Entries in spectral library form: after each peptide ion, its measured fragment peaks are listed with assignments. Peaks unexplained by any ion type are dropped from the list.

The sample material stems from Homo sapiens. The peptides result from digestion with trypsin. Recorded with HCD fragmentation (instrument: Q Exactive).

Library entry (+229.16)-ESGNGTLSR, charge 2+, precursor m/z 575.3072
[158.092,261] <y1-NH3>
[175.119,842] <y1>
[201.123,46] <LS internal>
[230.170,754] <cleaved tag>
[245.124,354] <y2-NH3>
[262.150,95] <y2>
[331.217,209] <a1>
[358.208,123] <y3-NH3>
[359.213,262] <b1>
[375.234,54] <y3>
[446.246,83] <b2>
[503.266,116] <b3>
[533.304,82] <y5>
[566.300,262] <precursor-H2O++>
[617.307,219] <b4>
[674.330,426] <b5>
[747.385,258] <a6>
[757.368,279] <b6-H2O>
[775.378,1000] <b6>
[791.399,723] <y8>
[860.463,87] <a7>
[888.463,240] <b7>
Match probability: 0.99

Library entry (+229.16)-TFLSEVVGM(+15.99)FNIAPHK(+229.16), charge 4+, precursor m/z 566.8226
[120.081,121] <immonium F>
[199.072,59] <SE-H2O internal>
[201.124,44] <LS internal>
[217.082,96] <SE internal>
[230.170,379] <cleaved tag>
[235.119,63] <PH internal>
[257.171,252] <y2++>
[262.118,201] <FN internal>
[303.223,47] <a1>
[305.697,292] <y3++>
[331.218,246] <b1>
[375.203,72] <FNI internal>
[376.276,774] <y1>
[450.291,94] <a2>
[460.276,46] <b2-H2O>
[478.286,673] <b2>
[513.335,416] <y2>
[528.313,96] <y7++>
[563.376,97] <a3>
[591.370,453] <b3>
[610.387,1000] <y3>
[660.392,349] <b4-H2O>
[678.402,387] <b4>
[681.425,265] <y4>
[779.450,174] <a5>
[789.435,139] <b5-H2O>
[794.508,122] <y5>
[807.445,843] <b5>
[891.524,42] <y6-NH3>
[906.513,210] <b6>
[908.551,68] <y6>
Match probability: 0.90

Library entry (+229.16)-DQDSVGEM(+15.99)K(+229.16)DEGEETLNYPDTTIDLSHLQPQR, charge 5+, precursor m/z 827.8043
[136.076,533] <immonium Y>
[175.119,238] <y1>
[213.087,423] <PD internal>
[230.170,487] <cleaved tag>
[400.230,1000] <y3>
[415.183,207] <PDTT internal>
[473.258,170] <b2>
[528.289,351] <y4>
[540.949,108] <y14+++>
[547.292,106] <y9++>
[588.281,481] <b3>
[641.374,383] <y5>
[657.307,183] <b4-H2O>
[675.314,686] <b4>
[704.878,550] <y12++>
[762.398,163] <y13++>
[762.895,190] <y13++ isotope>
[774.383,284] <b5>
[778.432,402] <y6>
[810.920,608] <y14++>
[831.402,105] <b6>
[865.463,614] <y7>
[978.548,429] <y8>
[1075.557,99] <y9-H2O>
[1093.572,749] <y9>
[1206.662,250] <y10>
[1307.705,274] <y11>
[1408.756,101] <y12>
[1620.835,197] <y14>
Match probability: 0.99